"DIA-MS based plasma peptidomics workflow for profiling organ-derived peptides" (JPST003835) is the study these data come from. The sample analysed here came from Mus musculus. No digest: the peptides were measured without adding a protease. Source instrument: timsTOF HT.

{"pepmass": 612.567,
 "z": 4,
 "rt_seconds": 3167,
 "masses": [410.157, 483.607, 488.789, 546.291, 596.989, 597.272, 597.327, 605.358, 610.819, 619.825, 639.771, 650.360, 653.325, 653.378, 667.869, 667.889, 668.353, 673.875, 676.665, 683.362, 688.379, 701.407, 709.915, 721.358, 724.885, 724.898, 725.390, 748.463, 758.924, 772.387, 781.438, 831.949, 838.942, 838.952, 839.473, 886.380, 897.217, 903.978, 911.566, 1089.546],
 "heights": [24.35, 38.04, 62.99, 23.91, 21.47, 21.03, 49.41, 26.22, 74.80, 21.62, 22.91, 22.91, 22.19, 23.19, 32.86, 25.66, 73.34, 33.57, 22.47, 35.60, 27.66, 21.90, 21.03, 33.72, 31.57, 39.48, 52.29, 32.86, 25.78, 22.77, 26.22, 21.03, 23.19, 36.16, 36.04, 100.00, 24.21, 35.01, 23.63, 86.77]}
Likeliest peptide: VGLEDEQDLLEDLDRALKAAHP [about even]
Precursor neutral mass: 2446.239 Da
Marked peaks: 886.38 b8, 1089.55 y19^2+, 668.35 y12^2+, 724.90 y13^2+, 838.95 y15^2+, 781.44 y14^2+